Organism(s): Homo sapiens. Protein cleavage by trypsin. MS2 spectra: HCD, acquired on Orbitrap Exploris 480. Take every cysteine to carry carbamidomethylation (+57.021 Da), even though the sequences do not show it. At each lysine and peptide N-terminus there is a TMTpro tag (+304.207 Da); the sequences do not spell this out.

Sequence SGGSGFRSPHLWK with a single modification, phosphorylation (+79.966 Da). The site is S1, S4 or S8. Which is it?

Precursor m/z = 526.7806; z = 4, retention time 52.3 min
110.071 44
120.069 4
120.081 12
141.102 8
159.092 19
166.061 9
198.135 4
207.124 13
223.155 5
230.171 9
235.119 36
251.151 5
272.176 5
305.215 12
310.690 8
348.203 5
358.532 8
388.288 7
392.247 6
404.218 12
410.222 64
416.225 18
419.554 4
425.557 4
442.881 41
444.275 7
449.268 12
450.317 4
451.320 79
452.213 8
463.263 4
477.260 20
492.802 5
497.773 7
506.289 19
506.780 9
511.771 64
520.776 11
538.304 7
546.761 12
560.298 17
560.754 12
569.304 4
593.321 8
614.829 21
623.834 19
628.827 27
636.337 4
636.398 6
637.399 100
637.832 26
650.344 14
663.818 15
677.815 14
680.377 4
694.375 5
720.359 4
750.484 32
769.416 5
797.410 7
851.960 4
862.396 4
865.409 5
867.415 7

Judged by b7++ at 477.260, b4+ at 593.321 and b5+ at 650.344, the fit is to S8 and not to S4. The fragment evidence, b7++ at 477.260, b3+ at 506.289 and b5+ at 650.344, agrees with S8 but not with S1. The position is S8, as in SGGSGFRS[+79.9663]PHLWK.

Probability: 99%
Annotation:
- 110.071: H immonium
- 120.081: F immonium
- 159.092: W immonium
- 207.124: internal-PH-CO
- 223.155: internal-HL-CO
- 235.119: internal-PH
- 251.151: internal-HL
- 305.215: intact tag
- 310.690: y2-NH3++
- 348.203: internal-PHL
- 392.247: b1+
- 444.275: y4++
- 449.268: b2+
- 451.320: y1+
- 452.213: b10+++
- 477.260: b7++
- 492.802: y5++
- 506.289: b3+
- 511.771: b8-H3PO4++
- 560.298: b9-H3PO4++
- 560.754: b8++
- 593.321: b4+
- 628.827: b10-H3PO4++
- 637.399: y2+
- 650.344: b5+
- 677.815: b10++
- 750.484: y3+
- 769.416: a6+
- 797.410: b6+